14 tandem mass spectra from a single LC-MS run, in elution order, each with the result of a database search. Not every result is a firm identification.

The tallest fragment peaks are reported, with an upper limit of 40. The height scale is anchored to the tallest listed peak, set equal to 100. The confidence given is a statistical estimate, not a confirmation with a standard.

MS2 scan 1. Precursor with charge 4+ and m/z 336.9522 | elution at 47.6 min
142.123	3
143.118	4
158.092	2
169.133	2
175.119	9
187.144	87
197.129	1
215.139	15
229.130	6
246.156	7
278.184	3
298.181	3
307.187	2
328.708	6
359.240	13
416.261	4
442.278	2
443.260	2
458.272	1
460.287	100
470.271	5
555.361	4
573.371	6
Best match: not identified

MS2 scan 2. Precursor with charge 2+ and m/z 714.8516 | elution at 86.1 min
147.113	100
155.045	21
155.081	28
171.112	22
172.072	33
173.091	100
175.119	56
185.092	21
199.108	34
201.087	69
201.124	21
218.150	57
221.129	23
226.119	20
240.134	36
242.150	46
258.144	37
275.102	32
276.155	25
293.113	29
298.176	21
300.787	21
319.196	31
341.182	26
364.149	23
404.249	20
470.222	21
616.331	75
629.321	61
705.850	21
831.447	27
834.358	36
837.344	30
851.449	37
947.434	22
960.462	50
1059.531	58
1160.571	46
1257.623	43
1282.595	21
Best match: GNPTVEVDLYTAK + a sodium ion in place of a proton (+21.982 Da) (site open)
Estimated probability: 0.90
What each peak is:
147.113 → y1
155.045 → b2-NH3
155.081 → internal-TA-H2O
171.112 → internal-PT-CO
172.072 → b2
173.091 → internal-TA
199.108 → internal-PT
201.124 → y2-NH3
218.150 → y2
298.176 → internal-PTV
319.196 → y3
629.321 → y11 2+
705.850 → precursor-H2O 2+
834.358 → b8
947.434 → b9
960.462 → y8
1059.531 → y9
1160.571 → y10
1257.623 → y11
1282.595 → b12

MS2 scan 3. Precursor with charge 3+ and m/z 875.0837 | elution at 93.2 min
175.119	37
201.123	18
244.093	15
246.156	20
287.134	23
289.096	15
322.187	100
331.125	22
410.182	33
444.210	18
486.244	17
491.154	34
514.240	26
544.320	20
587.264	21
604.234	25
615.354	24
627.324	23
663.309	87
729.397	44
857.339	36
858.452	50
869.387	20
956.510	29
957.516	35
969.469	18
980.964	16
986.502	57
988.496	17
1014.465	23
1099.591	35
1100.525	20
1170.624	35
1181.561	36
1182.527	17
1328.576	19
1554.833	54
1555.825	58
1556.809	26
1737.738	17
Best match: GTFAHLSELHC(+57.02)DKLHVDPEN(+0.98)FR
Estimated probability: 0.90
Precursor error: +0.3 ppm
Intensity explained: 27%
Bonds covered: 6 of 21
What each peak is:
175.119 → y1
322.187 → y2
486.244 → a5
514.240 → b5
627.324 → b6
663.309 → y5
980.964 → b17 2+
1014.465 → y8

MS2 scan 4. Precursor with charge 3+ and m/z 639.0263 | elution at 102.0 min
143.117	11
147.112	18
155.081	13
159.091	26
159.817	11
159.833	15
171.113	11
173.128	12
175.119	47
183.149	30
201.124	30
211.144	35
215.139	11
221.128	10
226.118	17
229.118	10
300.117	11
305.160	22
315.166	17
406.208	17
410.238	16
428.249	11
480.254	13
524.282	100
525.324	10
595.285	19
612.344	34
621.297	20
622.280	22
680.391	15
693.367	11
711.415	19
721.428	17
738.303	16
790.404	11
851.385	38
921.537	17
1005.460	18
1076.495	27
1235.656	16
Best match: IPLPTSAPVAEQVSALH(+57.02)K
Estimated probability: 0.35
What each peak is:
147.112 → y1
183.149 → a2
211.144 → b2
315.166 → internal-QVS
612.344 → y5
680.391 → b7
711.415 → y6
1235.656 → y11

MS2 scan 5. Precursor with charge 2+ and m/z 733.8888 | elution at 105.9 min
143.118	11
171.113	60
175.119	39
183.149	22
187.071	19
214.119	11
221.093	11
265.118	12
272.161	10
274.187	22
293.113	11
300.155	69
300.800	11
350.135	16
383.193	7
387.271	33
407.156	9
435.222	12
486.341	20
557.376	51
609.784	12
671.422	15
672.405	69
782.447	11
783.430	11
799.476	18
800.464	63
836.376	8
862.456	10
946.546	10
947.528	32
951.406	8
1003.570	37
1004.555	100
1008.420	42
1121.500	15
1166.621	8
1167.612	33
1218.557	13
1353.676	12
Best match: LGEYGFQN(+0.98)AVLVR
Estimated probability: 0.95
Precursor error: +4.4 ppm
Intensity explained: 72%
Bonds covered: 12 of 12
Organism: Rattus norvegicus
What each peak is:
143.118 → a2
171.113 → b2
175.119 → y1
187.071 → internal-GE
221.093 → internal-YG
265.118 → internal-EY-CO
272.161 → a3
274.187 → y2
293.113 → internal-EY
300.155 → b3
350.135 → internal-GEY
387.271 → y3
407.156 → internal-GEYG
486.341 → y4
557.376 → y5
672.405 → y6
783.430 → y7-NH3
800.464 → y7
947.528 → y8
1004.555 → y9
1167.612 → y10
1353.676 → y12

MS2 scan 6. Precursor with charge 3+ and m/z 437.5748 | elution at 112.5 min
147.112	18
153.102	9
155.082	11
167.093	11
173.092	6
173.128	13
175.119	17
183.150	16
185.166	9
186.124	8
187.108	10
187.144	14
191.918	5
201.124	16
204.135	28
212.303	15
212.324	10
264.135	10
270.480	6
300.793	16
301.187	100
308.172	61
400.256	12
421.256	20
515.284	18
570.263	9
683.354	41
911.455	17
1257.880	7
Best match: (+57.02)-IHLFDIDVPGK
Estimated probability: 0.45
Competing matches: IH(+57.02)LFDIDVPGK (0.25)
These differ only in where the modification sits.
What each peak is under the best match:
147.112 → y1
155.082 → internal-PG
186.124 → y2-H2O
187.108 → y2-NH3
204.135 → y2
301.187 → y3
308.172 → b2
400.256 → y4
421.256 → b3
515.284 → y5
683.354 → b5
911.455 → b7

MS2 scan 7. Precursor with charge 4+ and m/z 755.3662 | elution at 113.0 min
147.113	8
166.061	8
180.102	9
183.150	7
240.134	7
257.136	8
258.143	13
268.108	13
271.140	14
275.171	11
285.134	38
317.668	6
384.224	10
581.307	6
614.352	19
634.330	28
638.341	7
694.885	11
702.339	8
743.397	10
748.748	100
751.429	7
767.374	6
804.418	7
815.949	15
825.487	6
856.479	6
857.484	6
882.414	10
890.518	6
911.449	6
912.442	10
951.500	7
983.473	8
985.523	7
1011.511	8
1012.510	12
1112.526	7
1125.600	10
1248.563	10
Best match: FHPEHFLDAQGNFVKHEAFMPFSAGR picked at isotope +2
Estimated probability: 0.60
What each peak is:
257.136 → a2
285.134 → b2
317.668 → y6 2+
634.330 → y6
702.339 → b18 3+
911.449 → y24 3+
912.442 → y8
983.473 → y9
1112.526 → y10

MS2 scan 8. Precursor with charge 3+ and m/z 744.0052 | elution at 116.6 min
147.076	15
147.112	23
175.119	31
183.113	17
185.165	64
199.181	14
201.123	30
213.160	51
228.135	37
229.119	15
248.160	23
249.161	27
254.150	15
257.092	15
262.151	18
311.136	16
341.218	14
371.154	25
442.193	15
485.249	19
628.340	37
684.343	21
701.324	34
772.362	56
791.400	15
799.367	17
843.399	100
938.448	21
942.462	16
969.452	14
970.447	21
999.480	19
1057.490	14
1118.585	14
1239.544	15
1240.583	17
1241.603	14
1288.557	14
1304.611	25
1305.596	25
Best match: not identified

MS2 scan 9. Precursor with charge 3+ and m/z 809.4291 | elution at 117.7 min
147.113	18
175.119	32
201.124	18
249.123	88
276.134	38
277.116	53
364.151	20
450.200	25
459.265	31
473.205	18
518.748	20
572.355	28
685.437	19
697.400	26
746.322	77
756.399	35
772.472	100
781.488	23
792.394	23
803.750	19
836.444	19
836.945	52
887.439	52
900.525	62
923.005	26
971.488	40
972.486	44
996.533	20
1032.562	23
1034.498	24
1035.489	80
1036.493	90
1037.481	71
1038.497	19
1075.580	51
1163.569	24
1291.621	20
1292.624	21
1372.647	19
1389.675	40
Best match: FESAFLSH(+57.02)VVSQHQSLLGNIR
Estimated probability: 0.40
Competing matches: FESAFLSHVVSQH(+57.02)QSLLGNIR (0.30)
These differ only in where the modification sits.
What each peak is under the best match:
175.119 → y1
201.124 → internal-LS
249.123 → a2
277.116 → b2
364.151 → b3
459.265 → y4
572.355 → y5
685.437 → y6
772.472 → y7
803.750 → precursor-NH3 3+
900.525 → y8
923.005 → y16 2+
996.533 → y17 2+
1075.580 → y19 2+
1372.647 → b12-NH3
1389.675 → b12

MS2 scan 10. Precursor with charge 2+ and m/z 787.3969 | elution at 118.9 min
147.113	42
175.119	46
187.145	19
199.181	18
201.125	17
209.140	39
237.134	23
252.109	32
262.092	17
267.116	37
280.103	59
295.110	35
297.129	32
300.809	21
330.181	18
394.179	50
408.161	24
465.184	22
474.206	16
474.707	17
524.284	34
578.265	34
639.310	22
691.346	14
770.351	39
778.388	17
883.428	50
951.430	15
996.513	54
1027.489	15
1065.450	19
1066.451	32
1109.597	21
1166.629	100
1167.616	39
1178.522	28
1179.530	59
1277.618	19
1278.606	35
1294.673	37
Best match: (+27.99)-NHQGLLLMDTTFR
Estimated probability: 0.90
Precursor error: +4.7 ppm
Intensity explained: 49%
Bonds covered: 9 of 12
Organism: Rattus norvegicus
What each peak is:
175.119 → y1
252.109 → a2
262.092 → b2-H2O
280.103 → b2
408.161 → b3
465.184 → b4
524.284 → y4
578.265 → b5
639.310 → y5
691.346 → b6
770.351 → y6
778.388 → precursor-H2O 2+
883.428 → y7
996.513 → y8
1109.597 → y9
1166.629 → y10
1294.673 → y11

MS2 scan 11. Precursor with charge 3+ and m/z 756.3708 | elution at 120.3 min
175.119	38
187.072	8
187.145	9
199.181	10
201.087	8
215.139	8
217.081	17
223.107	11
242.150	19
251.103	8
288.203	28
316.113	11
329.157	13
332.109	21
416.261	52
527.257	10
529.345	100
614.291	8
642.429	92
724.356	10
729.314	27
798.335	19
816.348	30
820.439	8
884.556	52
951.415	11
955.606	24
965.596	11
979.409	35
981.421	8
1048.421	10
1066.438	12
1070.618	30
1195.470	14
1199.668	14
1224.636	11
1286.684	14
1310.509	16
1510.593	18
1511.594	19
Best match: GRDPTSDSYSEDAELLLQIR picked at isotope +2
Estimated probability: 0.99
Intensity explained: 87%
Bonds covered: 16 of 19
Organism: Rattus norvegicus
What each peak is:
175.119 → y1
187.072 → internal-DA
201.087 → internal-AE
217.081 → internal-SE
223.107 → internal-SY-CO
242.150 → internal-LQ
251.103 → internal-SY
288.203 → y2
316.113 → internal-EDA
329.157 → b3
332.109 → internal-SED
416.261 → y3
527.257 → b5
529.345 → y4
614.291 → b6
642.429 → y5
729.314 → b7
798.335 → b8-H2O
816.348 → b8
884.556 → y7
951.415 → a9
979.409 → b9
1048.421 → b10-H2O
1066.438 → b10
1070.618 → y9
1199.668 → y10
1286.684 → y11
1310.509 → b12
1510.593 → b14
1511.594 → b14 iso1

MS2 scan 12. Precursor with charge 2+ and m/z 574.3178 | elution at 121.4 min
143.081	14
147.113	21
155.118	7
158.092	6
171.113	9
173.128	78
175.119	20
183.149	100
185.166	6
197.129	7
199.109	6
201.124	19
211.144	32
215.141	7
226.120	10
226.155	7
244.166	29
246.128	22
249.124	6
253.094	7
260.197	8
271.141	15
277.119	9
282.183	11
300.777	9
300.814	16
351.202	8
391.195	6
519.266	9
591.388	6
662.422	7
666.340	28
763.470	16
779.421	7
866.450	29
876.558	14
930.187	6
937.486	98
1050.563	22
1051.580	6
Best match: PIASIFAWSR
Estimated probability: 0.99
Precursor error: +2.1 ppm
Intensity explained: 63%
Bonds covered: 7 of 9
Peptide ends: one end was not made by the enzyme
What each peak is:
158.092 → y1-NH3
173.128 → internal-SI-CO
175.119 → y1
183.149 → a2
201.124 → internal-SI
211.144 → b2
282.183 → b3
351.202 → b4-H2O
519.266 → y4
666.340 → y5
779.421 → y6
866.450 → y7
937.486 → y8
1050.563 → y9

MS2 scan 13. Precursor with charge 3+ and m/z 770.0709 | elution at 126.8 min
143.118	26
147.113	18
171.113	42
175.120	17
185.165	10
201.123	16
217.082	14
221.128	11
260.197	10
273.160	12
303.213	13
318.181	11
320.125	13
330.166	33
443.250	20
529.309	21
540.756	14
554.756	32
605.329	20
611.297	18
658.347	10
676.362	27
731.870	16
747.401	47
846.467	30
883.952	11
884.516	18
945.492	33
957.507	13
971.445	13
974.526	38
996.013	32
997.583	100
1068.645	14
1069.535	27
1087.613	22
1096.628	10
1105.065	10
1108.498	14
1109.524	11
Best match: VAFTGSTEVGHLIQVAAGSSNLK and a sodium ion in place of a proton (+21.982 Da), position not fixed by the fragments
Estimated probability: 0.90
Organism: Rattus norvegicus
What each peak is:
143.118 → a2
147.113 → y1
171.113 → b2
260.197 → y2
318.181 → b3
554.756 → b11 2+
605.329 → y6
611.297 → b12 2+
658.347 → y7-H2O
676.362 → y7
731.870 → b14 2+
747.401 → y8
846.467 → y9
945.492 → y19 2+
957.507 → y10-NH3
971.445 → b10
974.526 → y10
996.013 → y20 2+
1087.613 → y11
1105.065 → y22 2+
1108.498 → b11

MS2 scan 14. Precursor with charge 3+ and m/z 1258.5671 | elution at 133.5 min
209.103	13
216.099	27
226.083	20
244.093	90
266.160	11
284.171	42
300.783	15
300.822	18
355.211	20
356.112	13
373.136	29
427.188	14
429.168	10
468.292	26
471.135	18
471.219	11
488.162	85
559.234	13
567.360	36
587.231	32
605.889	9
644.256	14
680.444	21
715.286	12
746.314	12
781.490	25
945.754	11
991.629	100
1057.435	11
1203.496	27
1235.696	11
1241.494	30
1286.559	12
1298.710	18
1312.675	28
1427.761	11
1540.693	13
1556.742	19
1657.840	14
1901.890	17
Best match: NEEDIGAGDQGLMFGYATDETEEC(+57.02)M(+15.99)PLTIVLAHK picked at isotope +3
Estimated probability: 0.80
Competing matches: NEEDIGAGDQ(+0.98)GLMFGYATDETEEC(+57.02)M(+15.99)PLTIVLAHK picked at isotope +2 (0.10)
The 1 Da shift has two readings: isotope or deamidation.
What each peak is under the best match:
209.103 → internal-AH
216.099 → a2
226.083 → b2-H2O
244.093 → b2
266.160 → y2-H2O
284.171 → y2
355.211 → y3
356.112 → b3-NH3
373.136 → b3
468.292 → y4
471.135 → b4-NH3
488.162 → b4
567.360 → y5
680.444 → y6
781.490 → y7
991.629 → y9
1298.710 → y11
1657.840 → y14
1901.890 → y16

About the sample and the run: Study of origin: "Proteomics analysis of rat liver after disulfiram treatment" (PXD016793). Source species: Rattus norvegicus. Experimental condition: strain: Sprague-Dawley; material: liver; treatment: none (standard diet alone); dose: 0 mg/kg body weight; medium: standard diet; time: 12 weeks. The protease here was trypsin. Note that the data were acquired on Q Exactive with HCD fragmentation.